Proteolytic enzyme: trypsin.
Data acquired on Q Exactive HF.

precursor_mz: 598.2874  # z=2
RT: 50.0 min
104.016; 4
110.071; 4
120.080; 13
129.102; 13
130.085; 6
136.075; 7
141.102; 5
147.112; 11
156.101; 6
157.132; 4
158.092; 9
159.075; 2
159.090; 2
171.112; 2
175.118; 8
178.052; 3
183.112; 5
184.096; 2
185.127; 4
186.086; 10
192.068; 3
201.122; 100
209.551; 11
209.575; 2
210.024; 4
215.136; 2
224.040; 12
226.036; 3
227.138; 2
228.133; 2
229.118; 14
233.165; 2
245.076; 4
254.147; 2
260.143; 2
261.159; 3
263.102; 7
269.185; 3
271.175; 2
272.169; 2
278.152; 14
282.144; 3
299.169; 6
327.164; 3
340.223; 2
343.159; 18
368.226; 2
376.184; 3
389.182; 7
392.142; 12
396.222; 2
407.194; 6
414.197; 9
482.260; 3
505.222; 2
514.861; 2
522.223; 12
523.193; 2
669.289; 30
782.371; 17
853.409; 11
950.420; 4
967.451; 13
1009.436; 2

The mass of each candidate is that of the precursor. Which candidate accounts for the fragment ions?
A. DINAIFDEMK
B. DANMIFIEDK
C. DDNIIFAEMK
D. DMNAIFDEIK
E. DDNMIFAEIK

Choice A, DINAIFDEMK. Matching the b and y ions to the spectrum gives 11 for A, 1 for B, 3 for C, 1 for D and 1 for E.

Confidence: near certain
Annotated peaks: immonium F 120.080; y1-H2O 129.102; y1-NH3 130.085; y1 147.112; internal AI-CO 157.132; internal NA-CO 158.092; internal AI 185.127; internal NA 186.086; a2 201.122; internal IN 228.133; b2 229.118; internal IF-CO 233.165; internal DE 245.076; y2-H2O 260.143; internal IF 261.159; internal FD 263.102; y2 278.152; internal INA 299.169; b3 343.159; internal IFD 376.184; y3-H2O 389.182; internal FDE 392.142; y3 407.194; b4 414.197; y4 522.223; y5 669.289; y6 782.371; y7 853.409; y8-NH3 950.420; y8 967.451